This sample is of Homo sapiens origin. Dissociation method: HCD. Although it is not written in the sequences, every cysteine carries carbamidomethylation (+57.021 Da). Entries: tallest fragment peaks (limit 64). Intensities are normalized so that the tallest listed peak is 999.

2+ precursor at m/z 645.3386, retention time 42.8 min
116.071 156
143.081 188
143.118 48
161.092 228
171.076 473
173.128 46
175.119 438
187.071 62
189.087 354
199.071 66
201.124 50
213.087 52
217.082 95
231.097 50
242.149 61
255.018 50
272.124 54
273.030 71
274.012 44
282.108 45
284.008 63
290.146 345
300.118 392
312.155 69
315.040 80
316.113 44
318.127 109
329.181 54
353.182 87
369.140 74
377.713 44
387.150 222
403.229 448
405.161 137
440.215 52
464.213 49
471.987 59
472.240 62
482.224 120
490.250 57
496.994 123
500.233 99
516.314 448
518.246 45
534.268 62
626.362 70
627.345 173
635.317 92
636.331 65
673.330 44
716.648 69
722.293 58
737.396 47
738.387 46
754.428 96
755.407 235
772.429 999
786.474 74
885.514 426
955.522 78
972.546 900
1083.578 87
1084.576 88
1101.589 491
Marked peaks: a2 (161.092) | b2-H2O (171.076) | int. SL-CO (173.128) | y1 (175.119) | b2 (189.087) | int. ES-H2O (199.071) | int. SL (201.124) | int. TE-H2O (213.087) | int. ES (217.082) | int. TE (231.097) | int. LQ (242.149) | y2 (290.146) | b3-H2O (300.118) | b3 (318.127) | int. SLQ (329.181) | y6-H2O++ (377.713) | b4-H2O (387.150) | y3 (403.229) | b4 (405.161) | a5 (490.250) | b5-H2O (500.233) | y4 (516.314) | b5 (518.246) | y5-H2O (626.362) | y5-NH3 (627.345) | precursor-H2O++ (636.331) | y6-NH3 (755.407) | y6 (772.429) | y7 (885.514) | y8-NH3 (955.522) | y8 (972.546) | y9-H2O (1083.578) | y9-H2O iso1 (1084.576) | y9 (1101.589)
Match: STESLQQLLDR
Certainty: confident
Mods: none
Elemental formula: C53H92N16O21
Protein: Testis-specific serine kinase substrate (TSKS, Q9UJT2)
Protein positions: 460-470
Taxon: Homo sapiens